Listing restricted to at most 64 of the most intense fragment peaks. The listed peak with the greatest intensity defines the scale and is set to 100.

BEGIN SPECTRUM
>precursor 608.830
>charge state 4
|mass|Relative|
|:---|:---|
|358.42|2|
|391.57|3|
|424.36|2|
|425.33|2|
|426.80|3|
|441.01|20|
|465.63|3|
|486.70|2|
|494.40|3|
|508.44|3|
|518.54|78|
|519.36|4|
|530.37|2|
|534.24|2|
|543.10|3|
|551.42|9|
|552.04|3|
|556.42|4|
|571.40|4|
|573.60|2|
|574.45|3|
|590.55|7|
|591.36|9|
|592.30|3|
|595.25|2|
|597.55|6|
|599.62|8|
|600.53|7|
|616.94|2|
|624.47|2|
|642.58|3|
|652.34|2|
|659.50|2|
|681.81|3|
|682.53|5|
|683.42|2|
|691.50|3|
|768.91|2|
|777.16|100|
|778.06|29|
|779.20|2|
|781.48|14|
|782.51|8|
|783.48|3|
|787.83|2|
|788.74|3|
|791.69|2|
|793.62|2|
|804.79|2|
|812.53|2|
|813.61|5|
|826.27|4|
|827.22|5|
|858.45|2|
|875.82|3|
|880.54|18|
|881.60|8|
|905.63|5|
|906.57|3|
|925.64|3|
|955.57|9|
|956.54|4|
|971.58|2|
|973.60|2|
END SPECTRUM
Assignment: DKDIPLVVPEVNPHAIAGYTQR (very likely, 85%)
Theoretical neutral mass: 2431.2860 Da
Backbone bonds with an ion: 3 of 21
Measured neutral mass: 2431.291 Da
Order not fixed by the main ion series: D1-L6, P9-R22
Fragment annotation: 777.16 (y14++), 518.54 (y14+++), 682.53 (b6), 781.48 (b7 +V), 880.54 (b8 +V), 441.01 (b8++), 551.42 (y15+++ or b5-H2O), 683.42 (b6 iso1), 782.51 (b7 iso1), 881.60 (b8 iso1)

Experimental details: Species listed for the study: Bathymodiolus thermophilus and Bathymodiolus azoricus. Recorded for this sample: material: gill tissue. Enzyme used for proteolysis: trypsin. Fragments were measured at unit resolution, so match them within 0.5 m/z.